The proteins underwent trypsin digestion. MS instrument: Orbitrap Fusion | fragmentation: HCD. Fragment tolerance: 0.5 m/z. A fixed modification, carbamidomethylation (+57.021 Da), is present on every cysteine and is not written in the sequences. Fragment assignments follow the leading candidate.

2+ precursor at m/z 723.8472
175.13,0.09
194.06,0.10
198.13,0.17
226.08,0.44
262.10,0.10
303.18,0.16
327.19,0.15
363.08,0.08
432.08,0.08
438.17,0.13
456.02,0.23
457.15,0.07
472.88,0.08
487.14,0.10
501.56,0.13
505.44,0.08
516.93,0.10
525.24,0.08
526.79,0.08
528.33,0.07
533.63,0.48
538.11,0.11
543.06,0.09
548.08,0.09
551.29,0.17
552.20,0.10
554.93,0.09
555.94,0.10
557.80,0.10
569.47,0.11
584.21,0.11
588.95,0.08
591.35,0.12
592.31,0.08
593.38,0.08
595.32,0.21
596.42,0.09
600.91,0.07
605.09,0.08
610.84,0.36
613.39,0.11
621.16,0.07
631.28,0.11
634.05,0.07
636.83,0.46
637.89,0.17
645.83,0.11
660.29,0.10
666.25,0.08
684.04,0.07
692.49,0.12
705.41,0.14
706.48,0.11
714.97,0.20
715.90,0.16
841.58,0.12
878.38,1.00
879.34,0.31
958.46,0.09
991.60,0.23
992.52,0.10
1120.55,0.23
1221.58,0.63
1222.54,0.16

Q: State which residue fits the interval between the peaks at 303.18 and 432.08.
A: Peak-to-peak difference 128.90; matches glutamate (E), residue mass 129.04.

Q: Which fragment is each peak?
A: [(175.13, "y1 +R"), (303.18, "y2 +Q"), (432.08, "y3 +E"), (595.32, "y4 +Y"), (878.38, "y7 +PAD"), (991.60, "y8 +L"), (1120.55, "y9 +E"), (1221.58, "y10 +T"), (226.08, "b2 +PQ"), (327.19, "b3 +T"), (666.25, "b6 +ELP"), (438.17, "b4-18"), (551.29, "b5-18"), (198.13, "a2"), (714.97, "precursor-18^2"), (596.42, "y4 isotope"), (879.34, "y7 isotope"), (992.52, "y8 isotope"), (1222.54, "y10 isotope")]

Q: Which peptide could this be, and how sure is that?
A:
* PQTELPADYEQR [99%]

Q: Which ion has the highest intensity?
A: That's y7 at m/z 878.38, in other words the last 7 residues (PADYEQR), charge 1+.

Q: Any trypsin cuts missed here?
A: No missed cleavages.

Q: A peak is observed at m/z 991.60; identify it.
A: The ion y8 gives the peak at m/z 991.60; it corresponds to the last 8 residues (LPADYEQR), charge 1+.

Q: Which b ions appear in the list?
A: b2, b3 and b6.